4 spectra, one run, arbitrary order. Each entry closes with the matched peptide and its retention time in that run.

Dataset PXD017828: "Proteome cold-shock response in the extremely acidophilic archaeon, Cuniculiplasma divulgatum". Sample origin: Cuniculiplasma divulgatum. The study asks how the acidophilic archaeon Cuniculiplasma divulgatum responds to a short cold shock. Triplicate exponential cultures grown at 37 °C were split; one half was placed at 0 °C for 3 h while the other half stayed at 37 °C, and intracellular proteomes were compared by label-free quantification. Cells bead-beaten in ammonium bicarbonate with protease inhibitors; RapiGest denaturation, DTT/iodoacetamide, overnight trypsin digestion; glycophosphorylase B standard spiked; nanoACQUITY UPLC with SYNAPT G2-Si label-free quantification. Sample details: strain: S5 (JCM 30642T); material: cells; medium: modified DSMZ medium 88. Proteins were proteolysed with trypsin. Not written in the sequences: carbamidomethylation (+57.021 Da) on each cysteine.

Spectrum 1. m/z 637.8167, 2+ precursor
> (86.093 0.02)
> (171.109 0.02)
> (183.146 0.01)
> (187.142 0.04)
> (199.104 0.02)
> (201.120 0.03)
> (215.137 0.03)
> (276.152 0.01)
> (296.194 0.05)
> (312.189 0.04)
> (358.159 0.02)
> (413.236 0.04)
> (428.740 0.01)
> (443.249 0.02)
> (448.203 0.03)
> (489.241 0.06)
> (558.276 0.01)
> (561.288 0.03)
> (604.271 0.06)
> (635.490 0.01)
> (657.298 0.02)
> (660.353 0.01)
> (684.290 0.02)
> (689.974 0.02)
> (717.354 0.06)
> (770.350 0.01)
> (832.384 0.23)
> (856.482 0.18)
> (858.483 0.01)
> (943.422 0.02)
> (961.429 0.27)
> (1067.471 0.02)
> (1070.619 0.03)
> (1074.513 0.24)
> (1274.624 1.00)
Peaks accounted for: y4 = 489.24 | y5 = 604.27 | y6 = 717.35 | y7 = 832.38 | y8 = 961.43 | y9 = 1074.51 | b2 = 201.12 | b4 = 443.25 | b5 = 558.28 | y8-18 = 943.42 | b3-18 = 296.19 | precursor = 1274.62 | internal LED = 358.16
Peptide call: VTLEDLDNAER, 99%
RT: 50.1 min

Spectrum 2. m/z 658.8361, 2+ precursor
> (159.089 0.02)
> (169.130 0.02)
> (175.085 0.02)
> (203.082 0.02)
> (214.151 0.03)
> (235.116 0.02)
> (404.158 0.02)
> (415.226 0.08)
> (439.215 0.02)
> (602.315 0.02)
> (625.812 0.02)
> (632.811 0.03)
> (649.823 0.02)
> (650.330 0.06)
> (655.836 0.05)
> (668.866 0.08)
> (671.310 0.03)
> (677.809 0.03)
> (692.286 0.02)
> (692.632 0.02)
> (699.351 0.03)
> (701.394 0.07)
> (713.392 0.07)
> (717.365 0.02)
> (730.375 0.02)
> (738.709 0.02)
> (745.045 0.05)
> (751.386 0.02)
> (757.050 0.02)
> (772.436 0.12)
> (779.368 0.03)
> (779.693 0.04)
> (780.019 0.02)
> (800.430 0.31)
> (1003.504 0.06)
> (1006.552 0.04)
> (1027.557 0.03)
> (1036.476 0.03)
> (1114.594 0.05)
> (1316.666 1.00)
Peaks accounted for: y6 = 713.39 | y7 = 800.43 | y9 = 1027.56 | y10 = 1114.59 | b2 = 203.08 | b4 = 404.16 | b7 = 717.37 | b7-18 = 699.35 | precursor-18(2+) = 649.82 | precursor-17(2+) = 650.33 | precursor = 1316.67
Peptide call: MASNLSIPNDVR, 99%
RT: 49.4 min

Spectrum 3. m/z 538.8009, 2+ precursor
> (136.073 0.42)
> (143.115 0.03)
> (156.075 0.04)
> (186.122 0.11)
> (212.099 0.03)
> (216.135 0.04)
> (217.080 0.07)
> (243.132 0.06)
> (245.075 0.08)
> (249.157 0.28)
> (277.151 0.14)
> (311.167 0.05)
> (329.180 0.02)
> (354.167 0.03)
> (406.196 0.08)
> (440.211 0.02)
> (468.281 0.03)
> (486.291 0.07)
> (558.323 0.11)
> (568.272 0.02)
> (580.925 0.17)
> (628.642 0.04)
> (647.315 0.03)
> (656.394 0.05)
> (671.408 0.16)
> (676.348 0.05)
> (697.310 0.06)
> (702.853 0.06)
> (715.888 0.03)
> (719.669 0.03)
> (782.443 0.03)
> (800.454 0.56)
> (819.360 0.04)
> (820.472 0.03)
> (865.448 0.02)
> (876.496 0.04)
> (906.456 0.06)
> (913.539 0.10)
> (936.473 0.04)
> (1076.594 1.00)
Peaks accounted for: y5 = 558.32 | y6 = 671.41 | y7 = 800.45 | y8 = 913.54 | b2 = 277.15 | b3 = 406.20 | y7-18 = 782.44 | a2 = 249.16 | precursor = 1076.59 | internal LE = 243.13 | internal ISQ = 329.18 | imm(Y) = 136.07
Peptide call: YLEISQVPK, 99%
RT: 49.0 min

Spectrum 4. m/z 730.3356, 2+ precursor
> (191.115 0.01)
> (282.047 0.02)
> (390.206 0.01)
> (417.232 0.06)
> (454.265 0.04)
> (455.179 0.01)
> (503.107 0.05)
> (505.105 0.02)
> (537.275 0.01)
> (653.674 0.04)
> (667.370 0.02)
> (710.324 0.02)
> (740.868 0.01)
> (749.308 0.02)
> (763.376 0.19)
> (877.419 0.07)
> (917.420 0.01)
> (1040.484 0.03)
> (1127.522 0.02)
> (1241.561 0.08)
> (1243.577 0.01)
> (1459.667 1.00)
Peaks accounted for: y3 = 390.21 | y4 = 537.28 | y6 = 763.38 | y7 = 877.42 | y8 = 1040.48 | y9 = 1127.52 | y11 = 1241.56 | precursor = 1459.67
Peptide call: FAGGSYNPEFSQR, 99%
RT: 47.0 min